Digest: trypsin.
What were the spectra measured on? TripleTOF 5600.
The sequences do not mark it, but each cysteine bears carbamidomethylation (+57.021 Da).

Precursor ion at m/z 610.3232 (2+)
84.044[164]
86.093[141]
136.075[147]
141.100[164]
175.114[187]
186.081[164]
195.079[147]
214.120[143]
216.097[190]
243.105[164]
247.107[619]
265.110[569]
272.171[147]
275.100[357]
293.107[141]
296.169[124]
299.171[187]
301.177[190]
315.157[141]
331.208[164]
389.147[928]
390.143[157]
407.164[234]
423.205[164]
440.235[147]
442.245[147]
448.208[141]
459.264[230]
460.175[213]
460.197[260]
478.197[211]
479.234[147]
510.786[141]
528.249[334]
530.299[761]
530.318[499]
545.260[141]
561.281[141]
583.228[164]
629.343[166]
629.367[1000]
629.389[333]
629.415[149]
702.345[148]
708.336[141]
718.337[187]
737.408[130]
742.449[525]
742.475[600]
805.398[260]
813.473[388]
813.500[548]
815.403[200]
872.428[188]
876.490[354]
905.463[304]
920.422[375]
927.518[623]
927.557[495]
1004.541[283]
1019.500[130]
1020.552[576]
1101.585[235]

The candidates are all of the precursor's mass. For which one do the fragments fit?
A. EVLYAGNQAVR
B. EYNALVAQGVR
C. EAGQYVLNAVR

Answer B: EYNALVAQGVR. b and y ions with a match: 0 for A, 8 for B and 1 for C.

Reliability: very high, 99%
Explained peaks: y(3) (331.208) | y(4) (459.264) | y(5) (530.299) | y(6) (629.367) | y(7) (742.449) | y(8) (813.500) | b(3) (407.164) | b(4) (478.197) | y(4)-NH3 (442.245) | b(2)-H2O (275.100) | b(3)-H2O (389.147) | b(4)-H2O (460.175) | b(8)-NH3 (872.428) | int NAL (299.171) | E-H2O immonium (84.044) | Y immonium (136.075)